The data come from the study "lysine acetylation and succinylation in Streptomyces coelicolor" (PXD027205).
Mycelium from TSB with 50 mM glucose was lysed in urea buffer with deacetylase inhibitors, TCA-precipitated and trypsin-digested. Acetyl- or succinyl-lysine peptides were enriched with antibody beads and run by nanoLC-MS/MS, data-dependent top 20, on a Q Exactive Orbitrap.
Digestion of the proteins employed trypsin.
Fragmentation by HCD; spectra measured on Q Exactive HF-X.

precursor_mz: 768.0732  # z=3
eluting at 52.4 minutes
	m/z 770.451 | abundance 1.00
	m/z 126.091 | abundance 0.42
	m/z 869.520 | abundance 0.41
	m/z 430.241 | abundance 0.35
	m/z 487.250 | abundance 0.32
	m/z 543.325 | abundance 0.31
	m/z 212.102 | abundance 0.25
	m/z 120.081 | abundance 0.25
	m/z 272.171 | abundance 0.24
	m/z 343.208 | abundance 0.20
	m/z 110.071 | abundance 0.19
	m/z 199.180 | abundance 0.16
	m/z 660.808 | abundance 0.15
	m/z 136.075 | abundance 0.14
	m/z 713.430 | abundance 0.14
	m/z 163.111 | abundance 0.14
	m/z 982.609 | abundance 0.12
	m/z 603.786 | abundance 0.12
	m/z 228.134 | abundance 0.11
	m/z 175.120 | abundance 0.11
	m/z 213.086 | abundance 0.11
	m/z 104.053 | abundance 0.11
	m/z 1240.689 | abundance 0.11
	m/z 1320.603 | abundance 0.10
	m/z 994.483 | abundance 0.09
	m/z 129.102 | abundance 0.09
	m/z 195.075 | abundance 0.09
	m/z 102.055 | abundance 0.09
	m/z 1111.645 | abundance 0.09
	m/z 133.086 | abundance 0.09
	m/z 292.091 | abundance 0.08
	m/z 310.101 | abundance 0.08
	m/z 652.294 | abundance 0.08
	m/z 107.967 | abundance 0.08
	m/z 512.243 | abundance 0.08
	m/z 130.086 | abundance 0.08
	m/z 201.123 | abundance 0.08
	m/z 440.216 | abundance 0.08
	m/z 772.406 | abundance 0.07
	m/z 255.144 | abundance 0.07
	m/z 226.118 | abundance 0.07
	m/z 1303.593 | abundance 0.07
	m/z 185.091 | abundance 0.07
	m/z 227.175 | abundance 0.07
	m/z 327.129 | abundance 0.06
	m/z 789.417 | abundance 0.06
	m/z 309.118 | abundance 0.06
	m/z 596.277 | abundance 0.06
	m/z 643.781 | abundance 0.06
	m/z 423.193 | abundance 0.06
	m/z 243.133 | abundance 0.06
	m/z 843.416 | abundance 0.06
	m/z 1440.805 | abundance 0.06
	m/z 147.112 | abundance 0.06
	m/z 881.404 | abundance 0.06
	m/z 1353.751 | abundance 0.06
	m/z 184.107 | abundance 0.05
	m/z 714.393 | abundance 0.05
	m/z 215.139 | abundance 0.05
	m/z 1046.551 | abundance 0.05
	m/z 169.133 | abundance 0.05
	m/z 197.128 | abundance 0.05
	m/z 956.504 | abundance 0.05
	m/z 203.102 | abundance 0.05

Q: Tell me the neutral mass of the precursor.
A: The neutral mass is 2301.198 Da, from (m/z − 1.00728) × 3.

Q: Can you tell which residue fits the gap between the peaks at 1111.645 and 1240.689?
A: It works out to 129.044, which fits glutamate (E) (residue mass 129.043).

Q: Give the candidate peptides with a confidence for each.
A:
  NPDLADVHSLEELVGK[Acetyl]LSAPR - 99%

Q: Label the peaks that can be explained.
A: 770.45 y7, 126.09 imm. K(ac)-NH3, 869.52 y8, 430.24 y4, 543.33 y5, 212.10 b2, 272.17 y2, 343.21 y3, 110.07 imm. H, 660.81 b12(2+), 713.43 y6, 982.61 y9, 228.13 GK[Acetyl] internal, 175.12 y1, 213.09 PD internal, 1240.69 y11, 1320.60 b12, 195.08 b2-NH3, 102.06 imm. E, 1111.65 y10, 310.10 b3-NH3, 652.29 b12-NH3(2+), 201.12 SL internal, 440.22 b4, 255.14 y2-NH3, 1303.59 b12-NH3, 185.09 PD-CO internal, 327.13 b3, 309.12 b3-H2O, 596.28 b11(2+), 423.19 b4-NH3, 243.13 LE internal, 1440.81 y13, 184.11 a2, 215.14 LE-CO internal

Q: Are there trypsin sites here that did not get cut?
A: Missed cleavages: none.